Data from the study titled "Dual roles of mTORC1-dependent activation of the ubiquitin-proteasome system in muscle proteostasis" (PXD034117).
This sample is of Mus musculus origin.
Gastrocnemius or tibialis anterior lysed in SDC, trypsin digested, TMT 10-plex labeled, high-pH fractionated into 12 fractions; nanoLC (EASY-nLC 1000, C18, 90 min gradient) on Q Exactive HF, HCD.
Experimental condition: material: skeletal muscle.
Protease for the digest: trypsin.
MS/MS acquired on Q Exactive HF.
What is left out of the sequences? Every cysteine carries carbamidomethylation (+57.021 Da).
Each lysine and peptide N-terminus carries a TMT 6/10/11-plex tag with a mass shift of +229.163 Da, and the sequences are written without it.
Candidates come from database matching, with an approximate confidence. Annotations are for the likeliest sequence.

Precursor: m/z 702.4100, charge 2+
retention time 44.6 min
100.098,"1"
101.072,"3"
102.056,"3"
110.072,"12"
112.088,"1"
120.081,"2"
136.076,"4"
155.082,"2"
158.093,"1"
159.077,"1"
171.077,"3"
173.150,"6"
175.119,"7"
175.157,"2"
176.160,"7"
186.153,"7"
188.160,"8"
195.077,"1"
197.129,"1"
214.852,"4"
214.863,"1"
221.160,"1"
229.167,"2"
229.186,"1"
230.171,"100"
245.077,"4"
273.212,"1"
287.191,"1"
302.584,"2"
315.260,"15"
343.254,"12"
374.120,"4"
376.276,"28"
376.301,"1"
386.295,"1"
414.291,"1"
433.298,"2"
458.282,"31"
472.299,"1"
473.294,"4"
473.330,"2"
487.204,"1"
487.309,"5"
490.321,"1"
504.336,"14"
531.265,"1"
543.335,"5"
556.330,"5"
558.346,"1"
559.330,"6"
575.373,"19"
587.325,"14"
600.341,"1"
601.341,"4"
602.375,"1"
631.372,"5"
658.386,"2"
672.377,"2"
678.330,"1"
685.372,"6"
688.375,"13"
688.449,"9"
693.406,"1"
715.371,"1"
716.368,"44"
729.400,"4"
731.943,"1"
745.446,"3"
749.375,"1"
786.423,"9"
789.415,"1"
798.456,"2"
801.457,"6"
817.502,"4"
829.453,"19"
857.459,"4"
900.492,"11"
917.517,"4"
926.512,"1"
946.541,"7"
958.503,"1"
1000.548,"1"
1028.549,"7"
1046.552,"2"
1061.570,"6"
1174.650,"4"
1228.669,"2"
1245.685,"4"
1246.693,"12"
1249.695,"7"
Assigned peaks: y1 +K (376.276), y2 +Q (504.336), y3 +A (575.373), y5 +EI (817.502), y6 +E (946.541), y7 +D (1061.570), b1 +L (343.254), b2 +D (458.282), b3 +E (587.325), b4 +E (716.368), b5 +I (829.453), b6 +A (900.492), b7 +Q (1028.549), y2-NH3 (487.309), y3-NH3 (558.346), a1 (315.260), a3 (559.330), a4 (688.375), a5 (801.457), a7 (1000.548), precursor-H2O^2 (693.406), internal-DE (245.077), internal-DEE (374.120), internal-DEEI (487.204), imm Q (101.072), imm E (102.056), whole tag (230.171)
Rank 1: LDEEIAQK (confidence 90%)
Chemical formula: C56[13C]8H108N12[15N]2O20; Calculated mass: 1402.8073 Da; Backbone bonds with an ion: 7 of 7; Protein match: Myosin-11 (Myh11, O08638); Taxon: Mus musculus; Measured neutral mass: 1402.805 Da